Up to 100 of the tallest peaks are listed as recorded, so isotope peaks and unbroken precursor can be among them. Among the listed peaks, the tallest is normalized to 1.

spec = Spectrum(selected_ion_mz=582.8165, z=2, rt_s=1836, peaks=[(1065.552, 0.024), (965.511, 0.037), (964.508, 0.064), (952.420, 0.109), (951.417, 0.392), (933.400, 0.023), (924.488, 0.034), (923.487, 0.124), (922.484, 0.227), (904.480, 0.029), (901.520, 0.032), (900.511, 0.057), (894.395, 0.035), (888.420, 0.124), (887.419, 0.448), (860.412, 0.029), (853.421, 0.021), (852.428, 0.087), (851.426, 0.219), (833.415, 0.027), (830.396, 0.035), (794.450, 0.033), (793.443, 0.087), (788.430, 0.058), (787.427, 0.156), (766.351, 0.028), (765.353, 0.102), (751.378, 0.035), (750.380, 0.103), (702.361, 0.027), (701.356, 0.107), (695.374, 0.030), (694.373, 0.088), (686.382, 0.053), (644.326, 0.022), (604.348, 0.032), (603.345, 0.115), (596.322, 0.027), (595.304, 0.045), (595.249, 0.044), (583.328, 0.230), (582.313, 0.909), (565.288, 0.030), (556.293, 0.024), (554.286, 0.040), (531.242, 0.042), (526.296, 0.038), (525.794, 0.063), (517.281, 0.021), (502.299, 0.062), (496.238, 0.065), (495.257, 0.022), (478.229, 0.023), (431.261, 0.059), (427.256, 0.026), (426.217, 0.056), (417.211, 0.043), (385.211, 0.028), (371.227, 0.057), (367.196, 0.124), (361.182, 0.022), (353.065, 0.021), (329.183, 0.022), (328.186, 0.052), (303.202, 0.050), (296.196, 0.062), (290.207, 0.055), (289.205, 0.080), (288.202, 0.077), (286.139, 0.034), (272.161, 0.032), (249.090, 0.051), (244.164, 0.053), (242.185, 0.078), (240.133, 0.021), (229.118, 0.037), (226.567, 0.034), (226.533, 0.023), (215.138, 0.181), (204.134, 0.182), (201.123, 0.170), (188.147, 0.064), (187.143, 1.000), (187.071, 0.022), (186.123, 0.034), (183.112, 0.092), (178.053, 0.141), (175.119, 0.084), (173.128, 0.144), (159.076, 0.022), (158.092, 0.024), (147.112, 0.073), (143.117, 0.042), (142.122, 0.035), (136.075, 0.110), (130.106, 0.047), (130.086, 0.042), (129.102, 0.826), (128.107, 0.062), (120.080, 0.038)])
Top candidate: VTITM[+15.9949]TAGAVGK (firm, 99%)
Mods: oxidation on M5
Theoretical neutral mass: 1163.6220 Da
Precursor error: -3.1 ppm
Explained intensity: 32%
Backbone bonds with an ion: 10 of 11
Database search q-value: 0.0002
Source protein: Carbohydrate ABC transporter substrate-binding protein, CUT1 family (Ferpe_0504, H9UAU9)
Position in protein: 23-34
Neutral mass: 1163.618 Da
Stretches of unproven order: G8-A9
Fragment matches:
y1-H2O 129.102
y1-NH3 130.086
y1-H2O+i 130.106
y1 147.112
a2 173.128
b2-H2O 183.112
y2-H2O 186.123
b2 201.123
y2 204.134
b3-H2O 296.196
y3 303.202
y9-H2O²⁺ 417.211
y9²⁺ 426.217
y5 431.261
y6 502.299
y7 603.345
y7+i 604.348
y8-CH4SO 686.382
y8 750.380
y8+i 751.378
y9-CH4SO 787.427
y9-CH4SO+i 788.430
y9-H2O 833.415
y9 851.426
y9+i 852.428
y10-CH4SO 900.511
y10-CH4SO+i 901.520
y10 964.508
y10+i 965.511
y11 1065.552
Probable second peptide in the scan: TIGEGLSM[+15.9949]GER, 2+, precursor 583.28. Ions: y1 175.119, b2 215.138, b3 272.161, y3 361.182, y5 595.249, y7 765.353, y8 894.395, y9 951.417

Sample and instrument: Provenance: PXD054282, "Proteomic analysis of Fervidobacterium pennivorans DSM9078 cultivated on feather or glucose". This sample is of Fervidobacterium pennivorans DSM 9078 origin. Sample conditions: strain: DSM 9078; genome: CP003260. Protein digestion was performed with trypsin. For these measurements the instrument was Orbitrap Exploris 480.